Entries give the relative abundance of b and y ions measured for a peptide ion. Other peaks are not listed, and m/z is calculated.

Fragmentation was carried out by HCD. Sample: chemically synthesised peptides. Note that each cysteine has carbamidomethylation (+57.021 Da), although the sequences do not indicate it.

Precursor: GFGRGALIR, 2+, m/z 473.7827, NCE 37
* 175.1190: 100 <y(1)>
* 205.0972: 22 <b(2)>
* 262.1186: 4 <b(3)>
* 288.2030: 7 <y(2)>
* 330.1848: 1 <b(7) 2+>
* 343.2270: 3 <y(6) 2+>
* 371.7378: 6 <y(7) 2+>
* 401.2871: 10 <y(3)>
* 418.2197: 10 <b(4)>
* 445.2720: 2 <y(8) 2+>
* 472.3242: 10 <y(4)>
* 475.2412: 2 <b(5)>
* 529.3456: 70 <y(5)>
* 546.2783: 22 <b(6)>
* 659.3624: 76 <b(7)>
* 772.4464: 17 <b(8)>

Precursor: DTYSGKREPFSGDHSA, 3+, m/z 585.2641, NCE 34
* 177.0870: 46 <y(2)>
* 217.0819: 52 <b(2)>
* 314.1459: 35 <y(3)>
* 380.1452: 5 <b(3)>
* 404.7010: 4 <b(7) 2+>
* 409.1774: 3 <y(8) 2+>
* 429.1729: 4 <y(4)>
* 467.1772: 4 <b(4)>
* 469.2223: 8 <b(8) 2+>
* 486.1943: 9 <y(5)>
* 517.7487: 3 <b(9) 2+>
* 551.7493: 5 <y(10) 2+>
* 573.2263: 22 <y(6)>
* 591.2829: 13 <b(10) 2+>
* 615.7968: 7 <y(11) 2+>
* 634.7990: 8 <b(11) 2+>
* 644.3074: 44 <y(12) 2+>
* 652.2937: 9 <b(6)>
* 663.3097: 14 <b(12) 2+>
* 687.8235: 100 <y(13) 2+>
* 720.2947: 9 <y(7)>
* 720.8231: 75 <b(13) 2+>
* 769.3552: 51 <y(14) 2+>
* 789.3526: 19 <b(14) 2+>
* 808.3948: 2 <b(7)>
* 817.3475: 10 <y(8)>
* 819.8790: 2 <y(15) 2+>
* 937.4374: 5 <b(8)>
* 1034.4901: 2 <b(9)>
* 1440.6390: 2 <b(13)>

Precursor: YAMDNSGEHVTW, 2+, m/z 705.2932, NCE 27
* 205.0972: 44 <y(1)>
* 235.1077: 100 <b(2)>
* 306.1448: 40 <y(2)>
* 366.1482: 5 <b(3)>
* 481.1751: 13 <b(4)>
* 503.1902: 6 <b(9) 2+>
* 542.2722: 13 <y(4)>
* 552.7244: 7 <b(10) 2+>
* 588.2429: 19 <y(10) 2+>
* 623.7615: 3 <y(11) 2+>
* 671.3148: 3 <y(5)>
* 728.3362: 17 <y(6)>
* 815.3682: 18 <y(7)>
* 929.4112: 33 <y(8)>
* 1005.3730: 12 <b(9)>
* 1044.4381: 61 <y(9)>
* 1104.4415: 21 <b(10)>
* 1175.4786: 75 <y(10)>
* 1205.4891: 14 <b(11)>
* 1246.5157: 27 <y(11)>

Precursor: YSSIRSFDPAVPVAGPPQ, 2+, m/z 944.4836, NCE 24
* 147.0764: 3 <y(1)>
* 244.1292: 8 <y(2)>
* 341.1819: 49 <y(3)>
* 398.2034: 24 <y(4)>
* 469.2405: 11 <y(5)>
* 607.3198: 1 <b(5)>
* 612.3064: 2 <b(11) 2+>
* 660.8328: 1 <b(12) 2+>
* 665.3617: 100 <y(7)>
* 764.4301: 3 <y(8)>
* 774.3963: 4 <b(15) 2+>
* 822.9227: 5 <b(16) 2+>
* 841.4203: 2 <b(7)>
* 932.5200: 7 <y(10)>
* 956.4472: 25 <b(8)>
* 1047.5470: 1 <y(11)>
* 1124.5371: 4 <b(10)>
* 1223.6055: 96 <b(11)>
* 1419.7267: 12 <b(13)>
* 1490.7638: 23 <b(14)>
* 1547.7853: 27 <b(15)>

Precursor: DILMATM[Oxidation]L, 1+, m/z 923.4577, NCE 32
* 229.1183: 51 <b(2)>
* 279.1373: 40 <y(2)>
* 342.2024: 100 <b(3)>
* 380.1850: 38 <y(3)>
* 451.2221: 9 <y(4)>
* 473.2428: 17 <b(4)>
* 544.2800: 13 <b(5)>
* 582.2626: 5 <y(5)>
* 645.3276: 6 <b(6)>
* 695.3466: 3 <y(6)>

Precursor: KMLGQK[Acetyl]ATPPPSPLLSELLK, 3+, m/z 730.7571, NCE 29
* 147.1128: 5 <y(1)>
* 260.1969: 3 <y(2)>
* 364.7098: 5 <b(6) 2+>
* 373.2268: 3 <b(3)>
* 373.2809: 2 <y(3)>
* 400.2284: 2 <b(7) 2+>
* 450.7522: 9 <b(8) 2+>
* 456.7919: 11 <y(8) 2+>
* 499.2786: 7 <b(9) 2+>
* 547.8050: 3 <b(10) 2+>
* 548.8342: 6 <y(10) 2+>
* 558.3068: 4 <b(5)>
* 589.3555: 4 <y(5)>
* 597.3607: 55 <y(11) 2+>
* 645.8870: 100 <y(12) 2+>
* 696.4109: 2 <y(13) 2+>
* 702.4396: 5 <y(6)>
* 728.4124: 6 <b(6)>
* 799.4495: 9 <b(7)>
* 815.5237: 2 <y(7)>
* 900.4971: 56 <b(8)>
* 912.5764: 18 <y(8)>
* 997.5499: 2 <b(9)>
* 999.6085: 8 <y(9)>
* 1096.6613: 36 <y(10)>
* 1193.7140: 27 <y(11)>
* 1290.7667: 13 <y(12)>

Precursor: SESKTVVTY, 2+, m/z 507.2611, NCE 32
* 182.0812: 100 <y(1)>
* 217.0819: 23 <b(2)>
* 283.1288: 57 <y(2)>
* 304.1139: 4 <b(3)>
* 416.7242: 11 <b(8) 2+>
* 432.2089: 6 <b(4)>
* 533.2566: 9 <b(5)>
* 632.3250: 20 <b(6)>
* 731.3934: 23 <b(7)>
* 797.4404: 13 <y(7)>
* 832.4411: 8 <b(8)>

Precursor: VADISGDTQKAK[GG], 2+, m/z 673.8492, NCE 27
* 171.1128: 10 <b(2)>
* 261.1557: 14 <y(1)>
* 286.1397: 58 <b(3)>
* 332.1928: 7 <y(2)>
* 399.2238: 11 <b(4)>
* 460.2878: 10 <y(3)>
* 474.7409: 4 <y(8) 2+>
* 486.2558: 6 <b(5)>
* 531.2829: 7 <y(9) 2+>
* 543.2773: 2 <b(6)>
* 588.3464: 3 <y(4)>
* 588.7964: 7 <y(10) 2+>
* 624.3149: 7 <y(11) 2+>
* 658.3043: 2 <b(7)>
* 689.3940: 12 <y(5)>
* 759.3519: 2 <b(8)>
* 804.4210: 11 <y(6)>
* 861.4424: 45 <y(7)>
* 887.4105: 2 <b(9)>
* 948.4745: 100 <y(8)>
* 1015.5055: 5 <b(10)>
* 1061.5586: 13 <y(9)>
* 1086.5426: 11 <b(11)>
* 1176.5854: 15 <y(10)>
* 1247.6227: 2 <y(11)>

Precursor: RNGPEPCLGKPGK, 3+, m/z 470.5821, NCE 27
* 147.1128: 4 <y(1)>
* 204.1343: 1 <y(2)>
* 213.1164: 7 <b(4) 2+>
* 271.1513: 3 <b(2)>
* 277.6377: 5 <b(5) 2+>
* 300.1974: 3 <y(6) 2+>
* 301.1870: 19 <y(3)>
* 326.1641: 3 <b(6) 2+>
* 328.1728: 27 <b(3)>
* 380.2127: 2 <y(7) 2+>
* 406.1794: 6 <b(7) 2+>
* 425.2256: 2 <b(4)>
* 428.7391: 75 <y(8) 2+>
* 462.7214: 1 <b(8) 2+>
* 486.3035: 34 <y(5)>
* 493.2604: 2 <y(9) 2+>
* 554.2681: 100 <b(5)>
* 555.2797: 23 <b(10) 2+>
* 599.3875: 29 <y(6)>
* 632.3168: 3 <b(12) 2+>
* 651.3209: 3 <b(6)>
* 759.4182: 15 <y(7)>
* 811.3516: 12 <b(7)>
* 856.4709: 25 <y(8)>
* 924.4356: 1 <b(8)>
* 981.4571: 2 <b(9)>

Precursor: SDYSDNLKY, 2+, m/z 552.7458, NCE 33
* 182.0812: 43 <y(1)>
* 203.0663: 81 <b(2)>
* 310.1761: 91 <y(2)>
* 366.1296: 21 <b(3)>
* 423.2602: 15 <y(3)>
* 451.7163: 7 <y(7) 2+>
* 453.1616: 4 <b(4)>
* 537.3031: 16 <y(4)>
* 568.1885: 3 <b(5)>
* 652.3301: 31 <y(5)>
* 682.2314: 3 <b(6)>
* 739.3621: 100 <y(6)>
* 795.3156: 8 <b(7)>
* 902.4254: 61 <y(7)>
* 1017.4524: 11 <y(8)>